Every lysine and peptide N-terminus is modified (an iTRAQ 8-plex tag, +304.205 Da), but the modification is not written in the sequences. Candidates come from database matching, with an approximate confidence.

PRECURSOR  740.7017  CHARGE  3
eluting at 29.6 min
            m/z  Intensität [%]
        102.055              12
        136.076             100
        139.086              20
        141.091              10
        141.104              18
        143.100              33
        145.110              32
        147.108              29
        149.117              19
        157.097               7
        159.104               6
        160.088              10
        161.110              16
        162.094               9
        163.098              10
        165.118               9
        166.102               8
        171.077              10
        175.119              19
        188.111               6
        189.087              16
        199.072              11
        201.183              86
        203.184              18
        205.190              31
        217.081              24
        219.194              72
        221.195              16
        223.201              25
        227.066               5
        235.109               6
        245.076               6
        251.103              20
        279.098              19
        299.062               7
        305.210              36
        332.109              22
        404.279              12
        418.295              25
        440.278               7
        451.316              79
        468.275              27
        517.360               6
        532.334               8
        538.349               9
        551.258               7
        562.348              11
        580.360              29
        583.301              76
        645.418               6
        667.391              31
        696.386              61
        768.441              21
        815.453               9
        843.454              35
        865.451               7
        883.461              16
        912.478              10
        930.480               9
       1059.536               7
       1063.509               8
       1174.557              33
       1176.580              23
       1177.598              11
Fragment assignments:
451.316: y1
580.360: y2
667.391: y3
768.441: y4
883.461: y5
468.275: b1
583.301: b2
696.386: b3
843.454: b4
930.480: b5
1059.536: b6
1174.557: b7
562.348: y2-H2O
865.451: y5-H2O
912.478: b5-H2O
440.278: a1
815.453: a4
171.077: internal TS-H2O
189.087: internal TS
199.072: internal SE-H2O
217.081: internal SE
227.066: internal ED-H2O
235.109: internal FS
245.076: internal ED
251.103: internal DY-CO
279.098: internal DY
332.109: internal SED
102.055: imm E
136.076: imm Y
305.210: intact tag
Assignment: YDLFSEDYDTSEK, 0.90
Modifications: only the fixed ones
Chemical formula: C85[13C]14H146N20[15N]2O35
Theoretical neutral mass: 2219.0731 Da
Bonds covered: 12 of 12
Order not fixed by the main ion series: none

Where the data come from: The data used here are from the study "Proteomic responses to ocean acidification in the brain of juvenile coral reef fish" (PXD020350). Taxon: Acanthochromis polyacanthus. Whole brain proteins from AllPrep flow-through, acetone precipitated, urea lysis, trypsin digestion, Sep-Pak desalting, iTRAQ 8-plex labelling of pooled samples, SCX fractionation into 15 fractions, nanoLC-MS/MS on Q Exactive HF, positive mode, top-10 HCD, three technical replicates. Sample details: material: whole brain; time: juvenile, 5 weeks old; extract: protein, tryptic peptides, SCX fractionated; mixed channels: control and elevated CO2 (short-term, long-term, inter-generational) for sensitive and tolerant parental phenotypes. Protease used: trypsin. The spectra were recorded on Q Exactive HF.